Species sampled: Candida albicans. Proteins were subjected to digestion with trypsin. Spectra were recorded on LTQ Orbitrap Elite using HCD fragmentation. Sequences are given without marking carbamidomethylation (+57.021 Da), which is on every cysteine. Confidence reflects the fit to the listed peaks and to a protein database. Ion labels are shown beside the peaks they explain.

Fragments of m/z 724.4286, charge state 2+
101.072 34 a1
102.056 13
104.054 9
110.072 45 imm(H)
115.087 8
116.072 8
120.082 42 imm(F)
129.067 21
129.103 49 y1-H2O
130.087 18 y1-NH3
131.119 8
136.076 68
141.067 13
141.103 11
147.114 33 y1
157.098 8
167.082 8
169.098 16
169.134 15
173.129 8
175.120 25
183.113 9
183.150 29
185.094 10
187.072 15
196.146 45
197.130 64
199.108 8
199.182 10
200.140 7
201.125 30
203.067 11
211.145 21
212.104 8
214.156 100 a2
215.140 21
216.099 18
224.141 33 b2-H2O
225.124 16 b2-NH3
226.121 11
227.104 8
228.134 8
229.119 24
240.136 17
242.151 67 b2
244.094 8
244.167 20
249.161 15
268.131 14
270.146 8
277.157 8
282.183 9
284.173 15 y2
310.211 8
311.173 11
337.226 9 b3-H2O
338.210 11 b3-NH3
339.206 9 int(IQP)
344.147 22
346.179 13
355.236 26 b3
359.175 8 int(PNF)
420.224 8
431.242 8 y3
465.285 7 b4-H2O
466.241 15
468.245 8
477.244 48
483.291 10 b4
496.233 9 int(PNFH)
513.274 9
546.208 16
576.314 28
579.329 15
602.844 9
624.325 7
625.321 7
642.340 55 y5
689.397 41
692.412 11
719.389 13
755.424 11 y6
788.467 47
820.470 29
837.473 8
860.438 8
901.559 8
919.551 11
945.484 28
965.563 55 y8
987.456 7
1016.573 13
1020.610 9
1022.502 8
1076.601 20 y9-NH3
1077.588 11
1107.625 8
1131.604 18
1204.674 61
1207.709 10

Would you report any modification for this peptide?
No modifications to list.

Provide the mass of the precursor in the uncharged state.
Taking the proton mass 1.00728 off the m/z and then multiplying by 2 gives 1446.843 Da.

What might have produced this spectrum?
QLIQPLLPNFHK (prob. 99%)
Another precursor seems to contribute: SDIDDIVLVGGSTR (2+), giving y1 175.12, b2 203.07, y4 420.22, y5 477.24, b5 546.21, y6 576.31, y7 689.40, y8 788.47, y10 1016.57, y11 1131.60